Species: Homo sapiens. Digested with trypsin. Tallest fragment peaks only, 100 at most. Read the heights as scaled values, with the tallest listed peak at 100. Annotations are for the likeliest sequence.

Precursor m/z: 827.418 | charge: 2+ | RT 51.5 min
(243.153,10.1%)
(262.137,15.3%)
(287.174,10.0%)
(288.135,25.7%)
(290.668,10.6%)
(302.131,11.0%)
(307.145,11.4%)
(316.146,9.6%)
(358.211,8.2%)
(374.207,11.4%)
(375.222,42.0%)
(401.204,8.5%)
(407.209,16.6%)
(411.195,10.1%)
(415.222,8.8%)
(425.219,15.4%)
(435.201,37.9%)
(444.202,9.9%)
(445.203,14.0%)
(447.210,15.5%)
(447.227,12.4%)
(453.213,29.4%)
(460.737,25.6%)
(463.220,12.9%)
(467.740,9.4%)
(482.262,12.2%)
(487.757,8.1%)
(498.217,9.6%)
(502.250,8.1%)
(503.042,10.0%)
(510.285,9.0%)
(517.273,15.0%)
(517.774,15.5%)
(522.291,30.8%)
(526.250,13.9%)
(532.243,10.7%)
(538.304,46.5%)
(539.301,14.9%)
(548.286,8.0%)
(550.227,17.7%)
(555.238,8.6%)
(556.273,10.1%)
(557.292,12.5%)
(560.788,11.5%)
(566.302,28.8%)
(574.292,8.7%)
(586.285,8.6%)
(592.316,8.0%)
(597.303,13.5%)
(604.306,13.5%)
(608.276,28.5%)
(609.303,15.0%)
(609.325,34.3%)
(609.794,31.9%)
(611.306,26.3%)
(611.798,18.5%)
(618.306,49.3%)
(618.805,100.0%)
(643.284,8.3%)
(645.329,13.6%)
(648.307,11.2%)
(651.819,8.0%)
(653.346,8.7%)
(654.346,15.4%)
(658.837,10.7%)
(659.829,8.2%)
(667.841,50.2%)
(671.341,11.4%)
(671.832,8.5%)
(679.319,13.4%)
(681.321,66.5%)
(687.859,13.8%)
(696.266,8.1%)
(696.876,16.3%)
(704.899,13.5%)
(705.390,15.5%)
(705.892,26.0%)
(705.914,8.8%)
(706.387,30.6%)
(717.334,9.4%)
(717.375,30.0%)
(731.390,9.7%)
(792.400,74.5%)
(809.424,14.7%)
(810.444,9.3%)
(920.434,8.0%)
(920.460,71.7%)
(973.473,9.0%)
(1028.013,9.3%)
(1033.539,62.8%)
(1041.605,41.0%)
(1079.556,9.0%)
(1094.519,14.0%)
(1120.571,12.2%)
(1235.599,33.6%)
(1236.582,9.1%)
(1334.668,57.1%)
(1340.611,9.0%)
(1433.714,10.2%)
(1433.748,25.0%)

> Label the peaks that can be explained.
m/z 792.400: b7
m/z 920.460: b8
m/z 1033.539: b9
m/z 1334.668: b12
m/z 667.841: b12 2+
m/z 618.306: b11 2+
m/z 1235.599: b11
m/z 609.794: b11-NH3 2+
m/z 717.375: b13 2+
m/z 608.276: b5
m/z 460.737: b8 2+
m/z 1433.748: b13
m/z 517.774: b9 2+ 13C
m/z 517.273: b9 2+
m/z 609.303: b11-H2O 2+
m/z 679.319: b6
m/z 1120.571: b10
m/z 560.788: b10 2+
m/z 658.837: b12-H2O 2+
m/z 401.204: internal SDVV

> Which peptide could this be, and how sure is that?
1. VQHQDALQISDVVMA, probability 99%